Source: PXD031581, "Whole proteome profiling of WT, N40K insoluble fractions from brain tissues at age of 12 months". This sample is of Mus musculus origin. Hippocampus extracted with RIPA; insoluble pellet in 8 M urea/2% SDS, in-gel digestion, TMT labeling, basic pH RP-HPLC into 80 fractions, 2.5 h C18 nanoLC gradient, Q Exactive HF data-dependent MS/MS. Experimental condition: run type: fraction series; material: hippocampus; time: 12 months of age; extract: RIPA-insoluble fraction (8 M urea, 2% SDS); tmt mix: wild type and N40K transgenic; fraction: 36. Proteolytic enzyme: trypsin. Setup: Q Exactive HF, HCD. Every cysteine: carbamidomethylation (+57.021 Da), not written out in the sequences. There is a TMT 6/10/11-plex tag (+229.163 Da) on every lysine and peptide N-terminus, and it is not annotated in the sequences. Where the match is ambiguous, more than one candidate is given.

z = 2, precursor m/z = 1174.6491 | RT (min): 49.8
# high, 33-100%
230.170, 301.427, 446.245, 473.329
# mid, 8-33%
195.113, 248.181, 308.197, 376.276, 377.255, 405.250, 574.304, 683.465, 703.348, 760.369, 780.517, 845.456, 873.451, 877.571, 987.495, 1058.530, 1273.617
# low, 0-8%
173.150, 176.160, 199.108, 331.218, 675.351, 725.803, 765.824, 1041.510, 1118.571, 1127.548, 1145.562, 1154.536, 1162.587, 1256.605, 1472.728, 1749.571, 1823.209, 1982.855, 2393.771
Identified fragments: 376.276 [y1 +K], 473.329 [y2 +P], 683.465 [y4 +PL], 780.517 [y5 +P], 877.571 [y6 +P], 331.218 [b1 +T], 446.245 [b2 +D], 574.304 [b3 +Q], 703.348 [b4 +E], 760.369 [b5 +G], 873.451 [b6 +L], 987.495 [b7 +N], 1058.530 [b8 +A], 1145.562 [b9 +S], 1273.617 [b10 +Q], 1041.510 [b8-NH3], 1127.548 [b9-H2O], 1256.605 [b10-NH3], 675.351 [a4], 845.456 [a6], 195.113 [PP internal], 199.108 [PT internal], 308.197 [PPL internal], 405.250 [PPPL internal], 230.170 [cleaved tag]
Call: TDQEGLNASQPTPPPLPK (99%)
Modifications: only the fixed ones
Elemental formula: C98[13C]8H172N24[15N]2O33
Calculated mass: 2347.2789 Da
Explained intensity: 82%
Cleavages seen: 15 of 17
Protein: Inactive tyrosine-protein kinase PEAK1 (Peak1, Q69Z38)
Organism: Mus musculus
Order not fixed by the main ion series: P11-T12, P15-L16